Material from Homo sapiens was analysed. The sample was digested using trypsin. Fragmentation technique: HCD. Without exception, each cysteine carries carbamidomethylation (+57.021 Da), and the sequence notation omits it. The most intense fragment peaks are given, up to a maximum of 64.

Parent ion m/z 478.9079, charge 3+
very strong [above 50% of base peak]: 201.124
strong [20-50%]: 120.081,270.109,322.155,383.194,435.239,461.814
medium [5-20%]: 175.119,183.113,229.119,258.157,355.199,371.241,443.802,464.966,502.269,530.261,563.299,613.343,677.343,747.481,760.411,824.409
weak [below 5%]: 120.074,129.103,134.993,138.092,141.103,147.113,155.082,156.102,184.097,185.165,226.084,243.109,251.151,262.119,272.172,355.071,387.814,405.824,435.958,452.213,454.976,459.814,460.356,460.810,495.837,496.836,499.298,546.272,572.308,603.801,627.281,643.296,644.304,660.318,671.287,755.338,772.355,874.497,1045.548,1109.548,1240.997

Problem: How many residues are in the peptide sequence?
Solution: A total of 12 residues.

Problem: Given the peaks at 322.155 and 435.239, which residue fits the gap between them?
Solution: With a residue mass of 113.084, leucine or isoleucine (L/I) matches the gap of 113.084.

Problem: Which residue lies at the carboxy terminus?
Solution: Arginine, written R.

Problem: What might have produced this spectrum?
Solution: DLPGDLFNQLM(ox)R
Assignment confidence: firm
Lower-ranked matches: none

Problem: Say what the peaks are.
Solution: 201.124 is a2 | 270.109 is internal PGD | 120.081 is immonium F | 383.194 is b4 | 435.239 is y3 | 322.155 is y2 | 677.343 is y5 | 355.199 is a4 | 229.119 is b2 | 530.261 is internal PGDLF | 563.299 is y4 | 175.119 is y1 | 613.343 is y5-CH4SO | 371.241 is y3-CH4SO | 824.409 is y6 | 258.157 is y2-CH4SO | 760.411 is y6-CH4SO | 499.298 is y4-CH4SO | 644.304 is internal PGDLFN | 1109.548 is y9 | 603.801 is y10^2 | 262.119 is internal FN | 155.082 is internal PG | 243.109 is internal NQ | 660.318 is y5-NH3 | 546.272 is y4-NH3 | 1045.548 is y9-CH4SO

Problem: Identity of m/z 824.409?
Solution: m/z 824.409 is due to y6, that is, the last 6 residues (FNQLMR), charge 1+.